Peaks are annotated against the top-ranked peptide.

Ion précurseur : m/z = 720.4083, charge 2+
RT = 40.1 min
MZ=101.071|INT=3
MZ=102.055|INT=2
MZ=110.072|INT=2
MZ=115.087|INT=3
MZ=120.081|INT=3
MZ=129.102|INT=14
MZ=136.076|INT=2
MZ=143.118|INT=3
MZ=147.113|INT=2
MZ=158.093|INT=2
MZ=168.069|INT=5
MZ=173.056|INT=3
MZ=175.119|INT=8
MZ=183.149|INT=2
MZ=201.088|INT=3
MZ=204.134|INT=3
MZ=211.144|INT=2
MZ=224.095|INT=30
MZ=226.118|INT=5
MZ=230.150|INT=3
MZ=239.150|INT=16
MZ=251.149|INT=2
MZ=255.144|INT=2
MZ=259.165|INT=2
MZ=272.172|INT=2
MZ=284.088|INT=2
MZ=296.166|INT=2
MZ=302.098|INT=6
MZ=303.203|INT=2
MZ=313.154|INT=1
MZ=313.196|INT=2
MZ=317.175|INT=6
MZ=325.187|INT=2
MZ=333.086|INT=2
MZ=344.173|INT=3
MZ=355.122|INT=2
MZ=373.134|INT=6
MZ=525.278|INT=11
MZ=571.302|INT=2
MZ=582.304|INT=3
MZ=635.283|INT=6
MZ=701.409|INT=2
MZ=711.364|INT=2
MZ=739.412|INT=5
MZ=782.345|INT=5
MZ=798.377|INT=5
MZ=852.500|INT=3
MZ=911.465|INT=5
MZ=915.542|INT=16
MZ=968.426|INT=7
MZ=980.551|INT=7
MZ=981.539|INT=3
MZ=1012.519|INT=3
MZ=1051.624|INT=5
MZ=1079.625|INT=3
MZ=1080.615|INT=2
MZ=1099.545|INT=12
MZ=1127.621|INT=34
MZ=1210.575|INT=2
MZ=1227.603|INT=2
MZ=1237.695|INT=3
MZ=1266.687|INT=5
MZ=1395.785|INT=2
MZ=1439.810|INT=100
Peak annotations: precursor+ 1439.810, y9+ 1127.621, y7+ 915.542, a1+ 129.102, b4+ 525.278, y1+ 175.119, b8+ 980.551, a9+ 1051.624, b6+ 739.412, y10-NH3+ 1266.687, b7+ 852.500, y2-NH3+ 344.173, b9+ 1079.625, immonium Q 101.071, y5+ 701.409, y1-NH3+ 158.093, y4-NH3+ 571.302, b2+ 313.196
Possible peptides:
1. [Carbamidomethyl]-VRPDTIIQVWR [fair, 70%]
Neutral mass: 1438.802 Da

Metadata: The sample material stems from Mus musculus. Conditions of this sample: strain: C57BL/6; material: knee joint cartilage; health: osteoarthritis (anterior cruciate ligament transection). The enzyme used for digestion was trypsin. Acquired on Q Exactive HF.